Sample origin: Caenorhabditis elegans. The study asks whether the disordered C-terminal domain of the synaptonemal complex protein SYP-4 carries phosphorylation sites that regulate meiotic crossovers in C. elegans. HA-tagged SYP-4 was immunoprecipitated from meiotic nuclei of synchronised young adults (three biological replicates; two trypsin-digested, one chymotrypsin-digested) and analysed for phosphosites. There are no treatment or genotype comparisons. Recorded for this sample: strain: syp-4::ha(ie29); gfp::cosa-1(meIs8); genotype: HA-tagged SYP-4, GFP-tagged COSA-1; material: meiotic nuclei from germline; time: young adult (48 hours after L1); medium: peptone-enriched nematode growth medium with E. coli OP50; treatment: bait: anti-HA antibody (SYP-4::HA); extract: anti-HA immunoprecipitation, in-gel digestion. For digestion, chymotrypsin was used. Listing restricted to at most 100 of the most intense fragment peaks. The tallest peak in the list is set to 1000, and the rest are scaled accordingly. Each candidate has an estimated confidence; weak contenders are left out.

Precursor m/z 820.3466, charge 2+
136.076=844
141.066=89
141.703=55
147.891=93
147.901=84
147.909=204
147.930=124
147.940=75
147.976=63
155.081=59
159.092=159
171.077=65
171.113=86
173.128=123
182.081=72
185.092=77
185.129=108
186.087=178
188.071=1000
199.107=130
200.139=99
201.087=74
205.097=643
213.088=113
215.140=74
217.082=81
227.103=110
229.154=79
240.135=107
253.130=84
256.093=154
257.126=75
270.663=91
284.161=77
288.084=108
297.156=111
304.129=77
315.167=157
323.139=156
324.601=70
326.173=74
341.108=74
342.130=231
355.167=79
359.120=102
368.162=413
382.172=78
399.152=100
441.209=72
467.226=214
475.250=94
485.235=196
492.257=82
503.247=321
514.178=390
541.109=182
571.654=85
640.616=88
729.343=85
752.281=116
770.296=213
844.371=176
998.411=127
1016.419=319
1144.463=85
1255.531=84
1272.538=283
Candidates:
- KADSTPEDGDAGQYW	99%
Modified residues: none
Elemental formula: C70H98N18O28
Calculated mass: 1638.6798 Da
Mass error: -0.7 ppm
Share of listed intensity explained: 48%
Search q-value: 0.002
Protein match: DNA-directed RNA polymerase III subunit RPC3 (let-611, Q8IG67)
Species: Caenorhabditis elegans
Observed mass: 1638.679 Da
Fragment annotation:
- 136.076: imm Y
- 159.092: imm W
- 200.139: b2
- 205.097: y1
- 257.126: internal AGQ
- 288.084: internal DGD
- 297.156: b3-H2O
- 315.167: b3
- 342.130: internal PED
- 359.120: internal DGDA
- 368.162: y2
- 399.152: internal PEDG
- 475.250: a5
- 485.235: b5-H2O
- 503.247: b5
- 514.178: internal PEDGD
- 729.343: b7
- 844.371: b8
- 998.411: b10-H2O
- 1016.419: b10
- 1272.538: b13